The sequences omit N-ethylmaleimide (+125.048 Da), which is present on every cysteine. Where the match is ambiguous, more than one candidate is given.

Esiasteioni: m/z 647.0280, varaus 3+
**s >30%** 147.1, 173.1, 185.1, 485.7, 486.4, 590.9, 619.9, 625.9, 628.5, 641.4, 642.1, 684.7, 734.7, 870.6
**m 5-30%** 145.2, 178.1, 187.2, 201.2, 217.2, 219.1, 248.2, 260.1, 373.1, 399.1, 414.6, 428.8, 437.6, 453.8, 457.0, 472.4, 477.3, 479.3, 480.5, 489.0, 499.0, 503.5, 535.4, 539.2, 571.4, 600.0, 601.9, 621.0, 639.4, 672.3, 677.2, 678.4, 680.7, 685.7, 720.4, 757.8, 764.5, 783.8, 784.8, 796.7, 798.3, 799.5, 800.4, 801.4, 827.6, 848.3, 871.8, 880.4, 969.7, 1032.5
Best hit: [Acetyl]-KGTMTTGHNVADLVVILK 0.50
Peak assignments: {"y_1": 147.1, "y_3 2+": 187.2, "y_2": 260.1, "b_8 2+": 428.8, "y_4": 472.4, "y_9 2+ or b_9 2+": 485.7, "b_10 2+": 535.4, "y_5": 571.4, "b_12 2+": 628.5, "y_12 2+": 639.4, "prec-H2O 3+": 641.4, "y_6 or b_13 2+": 684.7, "b_14 2+": 734.7, "y_7": 799.5, "y_8": 870.6, "y_9": 969.7}

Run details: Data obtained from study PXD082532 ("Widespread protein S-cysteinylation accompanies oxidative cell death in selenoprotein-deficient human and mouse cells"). The study's record names Homo sapiens and Mus musculus. Experimental condition: extract: in-gel tryptic digest. The sample was digested using trypsin. MS2 spectra: HCD, acquired on Orbitrap Fusion Lumos. Fragment masses are of low resolution, good to about 0.5 m/z.